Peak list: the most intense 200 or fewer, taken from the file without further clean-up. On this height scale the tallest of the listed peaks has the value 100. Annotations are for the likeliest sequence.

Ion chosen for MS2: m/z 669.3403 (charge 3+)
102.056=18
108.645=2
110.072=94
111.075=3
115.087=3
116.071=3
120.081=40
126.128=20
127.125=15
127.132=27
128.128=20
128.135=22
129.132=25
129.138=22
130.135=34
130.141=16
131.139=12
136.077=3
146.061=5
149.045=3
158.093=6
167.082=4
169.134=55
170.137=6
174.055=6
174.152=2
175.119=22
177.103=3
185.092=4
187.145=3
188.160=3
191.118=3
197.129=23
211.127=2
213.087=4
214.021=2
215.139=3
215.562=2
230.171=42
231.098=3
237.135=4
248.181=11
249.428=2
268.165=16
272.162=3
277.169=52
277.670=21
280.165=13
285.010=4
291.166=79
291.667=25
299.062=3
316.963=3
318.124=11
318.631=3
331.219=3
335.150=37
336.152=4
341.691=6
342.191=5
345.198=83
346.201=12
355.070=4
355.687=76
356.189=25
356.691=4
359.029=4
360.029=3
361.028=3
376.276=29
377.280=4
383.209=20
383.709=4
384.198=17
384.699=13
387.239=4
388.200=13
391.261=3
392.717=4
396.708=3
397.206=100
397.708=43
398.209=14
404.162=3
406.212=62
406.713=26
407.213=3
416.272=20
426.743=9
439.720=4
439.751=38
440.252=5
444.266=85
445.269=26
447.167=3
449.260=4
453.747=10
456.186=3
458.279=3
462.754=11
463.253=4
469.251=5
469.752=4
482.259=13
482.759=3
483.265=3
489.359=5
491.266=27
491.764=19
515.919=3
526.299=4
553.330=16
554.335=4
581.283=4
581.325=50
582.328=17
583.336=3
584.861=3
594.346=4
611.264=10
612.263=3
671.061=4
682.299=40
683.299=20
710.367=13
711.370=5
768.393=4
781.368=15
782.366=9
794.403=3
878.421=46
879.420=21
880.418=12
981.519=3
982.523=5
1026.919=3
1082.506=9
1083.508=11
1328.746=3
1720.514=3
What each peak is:
175.119	y(1)
335.150	y(2)
611.264	y(4)
682.299	y(5)
781.368	y(6)
878.421	y(7)
1082.506	y(9)
345.198	b(1)
444.266	b(2)
581.325	b(3)
291.166	b(3)^2+
710.367	b(4)
355.687	b(4)^2+
406.212	b(5)^2+
462.754	b(6)^2+
981.519	b(7)
491.266	b(7)^2+
158.093	y(1)-17
318.124	y(2)-17
447.167	y(3)-17
397.206	b(5)-18^2+
453.747	b(6)-18^2+
482.259	b(7)-18^2+
416.272	a(2)
553.330	a(3)
169.134	int PV-28
187.145	int TL-28
197.129	int PV
213.087	int ET-18
215.139	int TL
231.098	int ET
237.135	int VH
268.165	int PVA
272.162	int TLG
102.056	immonium E
110.072	immonium H
120.081	immonium F
230.171	intact tag
126.128	reporter
127.125	reporter
127.132	reporter
128.128	reporter
128.135	reporter
129.132	reporter
129.138	reporter
130.135	reporter
130.141	reporter
131.139	reporter
111.075	immonium H isotope
170.137	int PV-28 isotope
291.667	b(3)^2+ isotope
336.152	y(2) isotope
346.201	b(1) isotope
356.189	b(4)^2+ isotope
356.691	b(4)^2+ 2nd isotope
397.708	b(5)-18^2+ isotope
398.209	b(5)-18^2+ 2nd isotope
406.713	b(5)^2+ isotope
407.213	b(5)^2+ 2nd isotope
445.269	b(2) isotope
463.253	b(6)^2+ isotope
482.759	b(7)-18^2+ isotope
483.265	b(7)-18^2+ 2nd isotope
491.764	b(7)^2+ isotope
554.335	a(3) isotope
582.328	b(3) isotope
583.336	b(3) 2nd isotope
612.263	y(4) isotope
683.299	y(5) isotope
711.370	b(4) isotope
782.366	y(6) isotope
879.420	y(7) isotope
880.418	y(7) 2nd isotope
1083.508	y(9) isotope
Possible sequences:
#1 (tmt)-DVHETLGFPVAFEC(cam)R [near certain]
Formula: C87[13C]4H137N22[15N]O26S
Calculated monoisotopic mass: 2004.9930 Da
Mass error: +3.0 ppm
Share of listed intensity explained: 80%
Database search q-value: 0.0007
From protein: Titin (Ttn, A2ASS6)
Organism: Mus musculus
Observed mass: 2004.999 Da

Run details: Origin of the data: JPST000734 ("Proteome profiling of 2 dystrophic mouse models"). Sampled organism(s): Mus musculus. Sample conditions: strain: C57BL/6 background; material: tibialis anterior muscle; health: mixed: healthy and Duchenne muscular dystrophy models; time: 80 weeks of age; multiplexed genotypes: wild type, mdx, mdx52 (3 mice each); fraction: IEF fraction 67. The protease used was trypsin. Acquired on Q Exactive with HCD.